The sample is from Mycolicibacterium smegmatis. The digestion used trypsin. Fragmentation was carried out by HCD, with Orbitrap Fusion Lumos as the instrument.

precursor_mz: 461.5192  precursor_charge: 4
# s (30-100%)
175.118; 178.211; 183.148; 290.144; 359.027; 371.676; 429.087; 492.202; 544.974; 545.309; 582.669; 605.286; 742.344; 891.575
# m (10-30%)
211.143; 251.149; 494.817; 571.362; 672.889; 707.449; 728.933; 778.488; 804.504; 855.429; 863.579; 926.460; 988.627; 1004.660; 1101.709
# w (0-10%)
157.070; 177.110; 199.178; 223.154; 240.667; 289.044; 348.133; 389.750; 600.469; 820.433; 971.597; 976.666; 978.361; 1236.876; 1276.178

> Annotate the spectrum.
mz,ion
175.118,y1
183.148,a2
211.143,b2
223.154,internal IH-CO
240.667,b4²⁺
251.149,internal IH
290.144,y2
371.676,y6²⁺
492.202,y4
494.817,b9²⁺
544.974,y14³⁺
545.309,y14³⁺ M+1
582.669,y15³⁺
605.286,y5
742.344,y6
804.504,b7
855.429,y7
926.460,y8
971.597,b9-NH3
988.627,b9
1101.709,b10

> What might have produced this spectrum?
PILRVPQLAIHLSDDR (prob. 99%)

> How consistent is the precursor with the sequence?
The m/z should be 461.5192 in theory, so the error is +0.1 ppm.

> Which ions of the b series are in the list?
b2, b4, b7, b9 and b10.

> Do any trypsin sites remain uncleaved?
No cut occurred after R4, so the count is 1.

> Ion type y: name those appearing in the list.
y1, y2, y4, y5, y6, y7, y8, y14 and y15.